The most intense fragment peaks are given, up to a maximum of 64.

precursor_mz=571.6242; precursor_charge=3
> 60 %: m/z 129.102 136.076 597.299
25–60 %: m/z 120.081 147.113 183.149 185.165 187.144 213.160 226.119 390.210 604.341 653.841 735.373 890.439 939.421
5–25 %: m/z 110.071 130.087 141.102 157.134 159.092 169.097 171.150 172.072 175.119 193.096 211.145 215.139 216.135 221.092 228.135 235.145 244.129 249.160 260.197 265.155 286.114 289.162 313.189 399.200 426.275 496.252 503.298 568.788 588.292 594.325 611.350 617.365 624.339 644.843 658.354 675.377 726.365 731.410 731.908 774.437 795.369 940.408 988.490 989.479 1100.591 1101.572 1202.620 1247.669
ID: GSVYIGGAPDVATLTGGR with a sodium ion in place of a proton (+21.982 Da) (unlocalised) - 0.90
Neutral mass: 1711.851 Da
Assigned peaks: 136.076 Imm-Y, 141.102 internal AP-CO, 169.097 internal AP, 175.119 y1, 187.144 internal TL-CO, 215.139 internal TL, 216.135 a3, 226.119 b3-H2O, 228.135 internal IGG, 244.129 b3, 289.162 y3, 390.210 y4, 503.298 y5, 568.788 y12(2+), 588.292 y13-H2O(2+), 597.299 y13(2+), 604.341 y6, 653.841 y14(2+), 658.354 y7-NH3, 675.377 y7, 726.365 y15-H2O(2+), 735.373 y15(2+), 939.421 b10

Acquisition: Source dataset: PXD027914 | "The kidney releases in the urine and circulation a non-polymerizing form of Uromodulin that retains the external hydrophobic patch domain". Source organism: Homo sapiens. Conditions of this sample: material: urine; method: Orbitrap Exploris 480, FAIMS 3 compensation voltages, 180 min gradient. Proteins were digested with trypsin. Acquired with HCD fragmentation.